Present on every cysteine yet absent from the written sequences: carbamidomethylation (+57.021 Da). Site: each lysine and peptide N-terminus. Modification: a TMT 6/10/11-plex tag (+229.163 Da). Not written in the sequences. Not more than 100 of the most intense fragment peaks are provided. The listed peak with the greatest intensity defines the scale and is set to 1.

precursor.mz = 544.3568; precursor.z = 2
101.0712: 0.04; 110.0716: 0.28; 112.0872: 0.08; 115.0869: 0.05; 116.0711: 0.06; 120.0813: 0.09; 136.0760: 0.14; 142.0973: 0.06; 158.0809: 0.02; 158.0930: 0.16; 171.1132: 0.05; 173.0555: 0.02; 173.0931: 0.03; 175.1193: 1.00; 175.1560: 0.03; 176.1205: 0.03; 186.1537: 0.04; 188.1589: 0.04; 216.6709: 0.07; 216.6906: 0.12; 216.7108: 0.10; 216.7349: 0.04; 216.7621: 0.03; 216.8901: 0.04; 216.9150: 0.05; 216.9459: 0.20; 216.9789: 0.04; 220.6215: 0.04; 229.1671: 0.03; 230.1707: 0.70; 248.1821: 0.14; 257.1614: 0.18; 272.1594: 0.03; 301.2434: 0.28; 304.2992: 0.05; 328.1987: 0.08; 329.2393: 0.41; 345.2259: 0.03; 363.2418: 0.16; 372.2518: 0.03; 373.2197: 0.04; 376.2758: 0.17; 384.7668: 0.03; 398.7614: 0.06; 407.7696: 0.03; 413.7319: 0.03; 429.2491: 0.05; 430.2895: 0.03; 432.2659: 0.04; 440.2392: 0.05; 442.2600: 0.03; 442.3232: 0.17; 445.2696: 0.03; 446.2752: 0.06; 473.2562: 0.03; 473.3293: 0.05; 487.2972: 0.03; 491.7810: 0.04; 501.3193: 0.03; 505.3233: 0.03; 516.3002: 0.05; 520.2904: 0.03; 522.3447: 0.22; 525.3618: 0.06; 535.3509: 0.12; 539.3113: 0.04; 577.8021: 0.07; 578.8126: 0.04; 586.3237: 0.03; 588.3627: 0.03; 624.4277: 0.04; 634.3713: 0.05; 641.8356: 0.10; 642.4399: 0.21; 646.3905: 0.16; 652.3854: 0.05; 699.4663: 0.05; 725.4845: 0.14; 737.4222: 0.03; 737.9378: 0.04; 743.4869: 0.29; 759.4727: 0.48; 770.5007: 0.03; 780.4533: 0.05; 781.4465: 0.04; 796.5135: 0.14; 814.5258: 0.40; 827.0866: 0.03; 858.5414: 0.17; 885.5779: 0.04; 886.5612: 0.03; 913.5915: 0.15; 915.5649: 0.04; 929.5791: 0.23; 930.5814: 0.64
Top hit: VLTVTAVR 99%
Modified residues: only the fixed ones; Molecular formula: C46[13C]4H91N12[15N]O13; Mass error: +2.4 ppm; Intensity explained: 53%; Cleavages seen: 6 of 7; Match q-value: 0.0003; Protein match: Trifunctional purine biosynthetic protein adenosine-3 (Gart, A6JLG8); Taxon: Rattus norvegicus; Observed mass: 1086.699 Da
Ion assignments: 112.0872 (imm. R-17) | 158.0930 (y1-17) | 171.1132 (AV internal) | 173.0931 (TA internal) | 175.1193 (y1) | 176.1205 (y1 isotope) | 230.1707 (tag ion) | 257.1614 (y2-17) | 272.1594 (VTA internal) | 301.2434 (a1) | 328.1987 (y3-17) | 329.2393 (b1) | 345.2259 (y3) | 429.2491 (y4-17) | 442.3232 (b2) | 446.2752 (y4) | 525.3618 (b3-18) | 535.3509 (prec-18^2) | 624.4277 (b4-18) | 642.4399 (b4) | 646.3905 (y6) | 725.4845 (b5-18) | 743.4869 (b5) | 759.4727 (y7) | 796.5135 (b6-18) | 814.5258 (b6) | 913.5915 (b7)

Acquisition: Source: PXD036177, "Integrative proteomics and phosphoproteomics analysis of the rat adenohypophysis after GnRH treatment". Sample from Rattus norvegicus. Experimental condition: material: adenohypophysis; multiplexed conditions: negative control and GnRH (gonadorelin) treated. The proteins underwent trypsin digestion. The peptide ions were fragmented by HCD; the mass spectrometer was Q Exactive HF.